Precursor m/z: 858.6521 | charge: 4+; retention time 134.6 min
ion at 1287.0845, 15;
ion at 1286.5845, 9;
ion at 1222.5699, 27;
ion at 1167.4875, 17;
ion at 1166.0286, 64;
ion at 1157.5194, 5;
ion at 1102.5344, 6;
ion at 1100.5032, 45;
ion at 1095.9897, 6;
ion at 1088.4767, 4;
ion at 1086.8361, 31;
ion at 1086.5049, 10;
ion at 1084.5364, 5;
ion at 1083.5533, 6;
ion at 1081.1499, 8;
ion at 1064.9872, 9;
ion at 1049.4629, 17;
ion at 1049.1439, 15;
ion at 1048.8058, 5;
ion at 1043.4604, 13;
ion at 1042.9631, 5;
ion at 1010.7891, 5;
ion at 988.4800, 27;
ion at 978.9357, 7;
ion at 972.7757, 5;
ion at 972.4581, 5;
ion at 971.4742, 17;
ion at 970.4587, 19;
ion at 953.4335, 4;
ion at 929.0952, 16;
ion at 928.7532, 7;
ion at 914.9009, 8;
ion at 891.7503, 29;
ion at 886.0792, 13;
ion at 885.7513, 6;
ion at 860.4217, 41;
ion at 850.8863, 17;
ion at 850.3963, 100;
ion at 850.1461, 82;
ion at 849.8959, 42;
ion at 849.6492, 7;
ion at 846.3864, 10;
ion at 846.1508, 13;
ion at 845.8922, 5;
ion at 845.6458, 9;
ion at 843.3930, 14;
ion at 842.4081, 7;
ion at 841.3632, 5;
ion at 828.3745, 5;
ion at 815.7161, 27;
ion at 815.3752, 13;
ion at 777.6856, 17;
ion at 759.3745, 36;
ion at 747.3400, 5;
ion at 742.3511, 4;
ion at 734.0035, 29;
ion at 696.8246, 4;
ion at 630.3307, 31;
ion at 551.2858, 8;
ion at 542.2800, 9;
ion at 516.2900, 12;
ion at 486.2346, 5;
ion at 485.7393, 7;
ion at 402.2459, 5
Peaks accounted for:
402.2459	y3 +NLR
516.2900	y4 +N
630.3307	y5 +N
759.3745	y6 +E
860.4217	y7 +T
988.4800	y8 +Q
551.2858	y9²⁺ +L
1095.9897	y18²⁺
1064.9872	b18²⁺
1100.5032	b19²⁺ +A
734.0035	b19³⁺
1166.0286	b20²⁺ +M
777.6856	b20³⁺
1222.5699	b21²⁺ +L
815.3752	b21³⁺
1286.5845	b22²⁺ +Q
891.7503	b23³⁺ +T
972.7757	b25³⁺ +EN
1010.7891	b26³⁺ +N
1048.8058	b27³⁺ +N
1086.5049	b28³⁺ +L
742.3511	y6-NH3
843.3930	y7-NH3
485.7393	y8-H2O²⁺
486.2346	y8-NH3²⁺
1083.5533	y9-H2O
1084.5364	y9-NH3
542.2800	y9-H2O²⁺
972.4581	y16-H2O²⁺
1157.5194	b20-NH3²⁺
815.7161	b21³⁺+i
1049.1439	b27³⁺+i
1086.8361	b28³⁺+i
1287.0845	b22²⁺+i
Plausible peptides:
* RIIDEEGVESINDMFHENAMLQTENNNLR	90%
Modifications: none; Precursor error: -2.6 ppm; Explained intensity: 55%; Backbone bonds with an ion: 12 of 28; Protein: Kinesin-like protein KIF21A (Kif21a, Q9QXL2); Position in protein: 408-436; Observed mass: 3430.579 Da; Order not fixed by the main ion series: R1-I11, N12-N18

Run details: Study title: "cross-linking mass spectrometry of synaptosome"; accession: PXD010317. Species of origin: Mus musculus. The sample: run type: fraction series; strain: C57BL/6; material: hippocampus; extract: synaptosome fraction; treatment: DSSO cross-linking; fraction: SCX fraction 17. The proteins had been digested by trypsin. Mass spectrometer LTQ Orbitrap Elite, fragmentation CID.